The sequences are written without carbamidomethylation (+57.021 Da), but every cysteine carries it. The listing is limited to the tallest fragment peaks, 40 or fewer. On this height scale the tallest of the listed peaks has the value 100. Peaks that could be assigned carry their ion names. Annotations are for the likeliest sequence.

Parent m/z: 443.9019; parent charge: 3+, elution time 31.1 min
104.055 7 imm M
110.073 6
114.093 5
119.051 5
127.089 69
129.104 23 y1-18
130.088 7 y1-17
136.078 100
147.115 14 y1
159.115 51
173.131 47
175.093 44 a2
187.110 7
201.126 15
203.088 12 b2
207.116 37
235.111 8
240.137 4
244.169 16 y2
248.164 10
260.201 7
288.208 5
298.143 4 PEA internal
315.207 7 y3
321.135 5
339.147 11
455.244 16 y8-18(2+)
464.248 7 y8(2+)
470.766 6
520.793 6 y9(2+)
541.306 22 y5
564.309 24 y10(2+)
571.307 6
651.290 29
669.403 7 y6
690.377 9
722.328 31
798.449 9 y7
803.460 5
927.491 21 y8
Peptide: AMSIEEKPEAPK - 99%
Calculated mass: 1328.6646 Da; Error: +14.5 ppm; Bonds covered: 9 of 11; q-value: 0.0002; Source protein: Glucose-1-phosphate thymidylyltransferase (rfbA, A0A2R7ZXY9); Position in protein: 154-165; Protein's organism: Carnobacterium divergens; Residues the ladder does not order: A1-M2, P8-E9

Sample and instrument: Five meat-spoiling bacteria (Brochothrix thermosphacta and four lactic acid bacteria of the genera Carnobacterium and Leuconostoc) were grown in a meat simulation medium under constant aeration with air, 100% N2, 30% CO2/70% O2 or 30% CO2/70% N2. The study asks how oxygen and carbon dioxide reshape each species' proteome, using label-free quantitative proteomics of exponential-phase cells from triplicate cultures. Experimental condition: material: bacterial cells; medium: meat simulation medium; time: exponential growth phase. Proteins were subjected to digestion with trypsin. For these measurements the instrument was Q Exactive HF-X and fragmentation was done by HCD.